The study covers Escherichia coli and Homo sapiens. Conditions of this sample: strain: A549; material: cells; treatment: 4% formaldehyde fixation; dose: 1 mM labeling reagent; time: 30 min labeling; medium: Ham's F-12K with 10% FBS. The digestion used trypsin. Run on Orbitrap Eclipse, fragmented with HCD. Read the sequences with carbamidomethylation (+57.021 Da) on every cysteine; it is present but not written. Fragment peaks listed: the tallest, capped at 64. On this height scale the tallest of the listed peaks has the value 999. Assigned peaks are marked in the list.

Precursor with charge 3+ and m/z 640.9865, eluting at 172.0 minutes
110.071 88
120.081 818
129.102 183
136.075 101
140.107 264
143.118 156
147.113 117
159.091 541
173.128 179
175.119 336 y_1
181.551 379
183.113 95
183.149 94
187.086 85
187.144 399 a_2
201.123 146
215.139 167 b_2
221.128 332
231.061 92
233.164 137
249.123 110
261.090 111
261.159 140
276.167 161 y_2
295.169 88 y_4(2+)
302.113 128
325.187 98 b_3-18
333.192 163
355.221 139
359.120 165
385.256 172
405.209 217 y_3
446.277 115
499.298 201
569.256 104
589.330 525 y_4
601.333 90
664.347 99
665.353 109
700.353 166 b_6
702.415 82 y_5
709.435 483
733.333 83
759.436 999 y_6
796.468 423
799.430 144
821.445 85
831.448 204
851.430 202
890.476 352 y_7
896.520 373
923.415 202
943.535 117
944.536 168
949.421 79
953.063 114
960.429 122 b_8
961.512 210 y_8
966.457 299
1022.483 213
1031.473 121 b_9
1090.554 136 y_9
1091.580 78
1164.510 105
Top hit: TLQEEVMEAMGIK[+56.0262]ETR
Posterior probability: 0.90
Alternatives: none close
Chemical formula: C80H137N21O29S2
Theoretical neutral mass: 1919.9332 Da
Share of listed intensity explained: 32%
Taxon: Homo sapiens